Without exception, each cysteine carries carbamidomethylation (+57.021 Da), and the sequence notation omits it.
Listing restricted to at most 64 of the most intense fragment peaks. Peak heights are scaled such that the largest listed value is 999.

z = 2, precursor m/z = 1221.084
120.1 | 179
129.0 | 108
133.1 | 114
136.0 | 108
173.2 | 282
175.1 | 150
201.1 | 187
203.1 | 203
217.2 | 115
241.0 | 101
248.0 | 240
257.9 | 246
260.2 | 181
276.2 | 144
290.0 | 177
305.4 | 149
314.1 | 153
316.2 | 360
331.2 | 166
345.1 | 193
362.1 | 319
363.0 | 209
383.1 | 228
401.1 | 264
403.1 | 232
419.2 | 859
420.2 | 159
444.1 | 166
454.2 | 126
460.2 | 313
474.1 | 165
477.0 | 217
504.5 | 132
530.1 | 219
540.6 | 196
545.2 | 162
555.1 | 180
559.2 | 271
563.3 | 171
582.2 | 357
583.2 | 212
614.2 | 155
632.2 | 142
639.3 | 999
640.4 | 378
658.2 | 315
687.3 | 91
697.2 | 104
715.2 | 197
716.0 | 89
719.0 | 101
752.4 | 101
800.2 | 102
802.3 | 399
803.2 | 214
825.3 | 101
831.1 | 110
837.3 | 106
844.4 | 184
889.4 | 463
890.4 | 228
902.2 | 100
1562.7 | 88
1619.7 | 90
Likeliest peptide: QMASFQESVGETSSQSVVVAVDR
Confidence: 90%
Other contenders: none in contention
Molecular formula: C101H165N29O39S; Calculated monoisotopic mass: 2440.1540 Da; Cleavages seen: 9 of 22; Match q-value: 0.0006; Neutral mass: 2440.153 Da; Residues the ladder does not order: Q1-M2, S4-E7, S8-Q15, S16-V17, A20-V21
Peaks accounted for: 658.2 -> y6, 460.2 -> y4, 559.2 -> y5, 401.1 -> b4-17, 844.4 -> y8, 260.2 -> b2, 120.1 -> F immonium, 290.0 -> y2, 331.2 -> b3, 314.1 -> b3-17, 175.1 -> y1, 1619.7 -> y16

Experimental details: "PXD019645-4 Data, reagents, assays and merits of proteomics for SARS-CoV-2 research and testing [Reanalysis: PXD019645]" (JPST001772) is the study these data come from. Enzymatic digestion was performed using trypsin. Spectra from Orbitrap Fusion Lumos. Fragments were measured at unit resolution, so match them within 0.5 m/z.